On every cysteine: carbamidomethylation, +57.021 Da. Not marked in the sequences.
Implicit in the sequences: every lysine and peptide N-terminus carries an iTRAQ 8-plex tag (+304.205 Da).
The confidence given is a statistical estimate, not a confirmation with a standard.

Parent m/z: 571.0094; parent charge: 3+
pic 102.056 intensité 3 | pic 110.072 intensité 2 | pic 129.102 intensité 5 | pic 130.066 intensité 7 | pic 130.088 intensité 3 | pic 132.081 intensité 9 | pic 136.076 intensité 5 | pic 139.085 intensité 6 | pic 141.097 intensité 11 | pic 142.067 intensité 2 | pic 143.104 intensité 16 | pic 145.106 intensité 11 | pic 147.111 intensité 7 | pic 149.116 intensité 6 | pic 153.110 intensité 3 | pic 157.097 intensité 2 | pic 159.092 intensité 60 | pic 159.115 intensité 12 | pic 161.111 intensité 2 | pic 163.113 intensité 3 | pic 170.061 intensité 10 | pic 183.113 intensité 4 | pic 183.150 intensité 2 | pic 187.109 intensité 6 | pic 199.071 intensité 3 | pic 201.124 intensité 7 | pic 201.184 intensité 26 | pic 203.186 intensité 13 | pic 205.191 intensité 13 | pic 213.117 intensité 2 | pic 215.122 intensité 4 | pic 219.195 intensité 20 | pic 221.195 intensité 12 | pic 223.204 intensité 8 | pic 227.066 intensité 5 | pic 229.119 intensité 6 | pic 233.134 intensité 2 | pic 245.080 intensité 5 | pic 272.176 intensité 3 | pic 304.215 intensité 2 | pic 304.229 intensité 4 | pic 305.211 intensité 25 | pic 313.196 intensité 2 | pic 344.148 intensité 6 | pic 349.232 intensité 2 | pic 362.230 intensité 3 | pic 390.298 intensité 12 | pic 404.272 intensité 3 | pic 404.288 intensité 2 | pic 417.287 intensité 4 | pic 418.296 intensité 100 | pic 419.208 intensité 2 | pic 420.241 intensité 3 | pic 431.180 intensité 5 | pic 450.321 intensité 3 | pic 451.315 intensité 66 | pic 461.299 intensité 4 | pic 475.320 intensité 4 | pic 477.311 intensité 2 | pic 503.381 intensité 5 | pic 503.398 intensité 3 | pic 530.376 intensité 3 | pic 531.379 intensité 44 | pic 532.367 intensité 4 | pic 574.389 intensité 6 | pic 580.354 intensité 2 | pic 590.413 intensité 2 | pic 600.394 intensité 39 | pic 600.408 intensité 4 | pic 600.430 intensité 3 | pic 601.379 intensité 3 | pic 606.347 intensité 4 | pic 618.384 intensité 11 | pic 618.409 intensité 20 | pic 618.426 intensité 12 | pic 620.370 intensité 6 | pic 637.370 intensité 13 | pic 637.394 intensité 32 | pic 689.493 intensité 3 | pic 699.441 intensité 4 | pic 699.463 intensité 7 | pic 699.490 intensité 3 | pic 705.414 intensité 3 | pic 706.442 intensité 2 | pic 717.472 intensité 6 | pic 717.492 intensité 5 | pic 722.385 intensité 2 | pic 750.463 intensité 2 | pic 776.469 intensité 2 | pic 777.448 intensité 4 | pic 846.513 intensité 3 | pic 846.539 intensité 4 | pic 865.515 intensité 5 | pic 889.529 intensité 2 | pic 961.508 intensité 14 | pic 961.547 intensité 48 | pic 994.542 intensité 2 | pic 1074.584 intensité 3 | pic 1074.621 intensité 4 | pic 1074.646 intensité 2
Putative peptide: LISVEDLWK
Reliability: very strong
Mods: only the fixed ones
Monoisotopic mass: 1710.0177 Da
Mass error: -6.6 ppm
Explained intensity: 51%
Backbone bonds with an ion: 8 of 8
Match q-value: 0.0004
Protein match: SAM domain-containing protein (STIM1, A0ABI7ZNF4)
Measured neutral mass: 1710.006 Da
Order not shown by the fragments: none
Fragment ions: 418.30 -> b1 | 451.32 -> y1 | 159.09 -> W immonium | 961.55 -> b6 | 531.38 -> b2 | 637.39 -> y2 | 305.21 -> intact tag | 618.41 -> b3 | 390.30 -> a1 | 699.46 -> b4-18 | 201.12 -> internal IS | 187.11 -> internal SV | 229.12 -> internal VE | 717.47 -> b4 | 620.37 -> y2-17 | 503.38 -> a2 | 865.52 -> y4 | 600.41 -> b3-18 | 183.11 -> internal IS-18 | 846.51 -> b5 | 1074.65 -> b7 | 750.46 -> y3 | 590.41 -> a3 | 994.54 -> y5

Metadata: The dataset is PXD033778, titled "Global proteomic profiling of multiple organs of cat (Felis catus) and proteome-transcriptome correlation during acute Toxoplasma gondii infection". Species sampled: Felis catus. Proteins were subjected to digestion with trypsin. Measurements were performed with TripleTOF 5600 as the instrument.